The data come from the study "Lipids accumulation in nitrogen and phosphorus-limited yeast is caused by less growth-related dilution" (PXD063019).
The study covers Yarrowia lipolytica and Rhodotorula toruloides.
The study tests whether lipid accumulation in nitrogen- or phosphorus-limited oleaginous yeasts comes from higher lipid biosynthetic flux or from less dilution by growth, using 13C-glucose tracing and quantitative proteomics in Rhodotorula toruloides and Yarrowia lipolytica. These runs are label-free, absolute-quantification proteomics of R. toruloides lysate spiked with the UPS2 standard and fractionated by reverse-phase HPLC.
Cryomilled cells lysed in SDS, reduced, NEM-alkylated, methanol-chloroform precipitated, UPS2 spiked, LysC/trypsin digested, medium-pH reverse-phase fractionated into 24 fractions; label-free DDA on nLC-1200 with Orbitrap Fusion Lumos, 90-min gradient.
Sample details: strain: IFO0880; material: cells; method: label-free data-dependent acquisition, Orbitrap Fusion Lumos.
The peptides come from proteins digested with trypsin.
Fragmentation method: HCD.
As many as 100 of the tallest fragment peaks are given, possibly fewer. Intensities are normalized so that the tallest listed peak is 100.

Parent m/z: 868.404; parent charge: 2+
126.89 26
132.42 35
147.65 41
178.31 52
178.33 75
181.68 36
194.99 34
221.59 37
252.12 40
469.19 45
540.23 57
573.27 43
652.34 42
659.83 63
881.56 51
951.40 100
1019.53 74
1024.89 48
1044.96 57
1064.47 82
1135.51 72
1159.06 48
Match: EGFGPLAIATDDEGSEK
Assignment confidence: tentative
Measured neutral mass: 1734.793 Da
Fragment annotation:
y9	951.40
y10	1064.47
y11	1135.51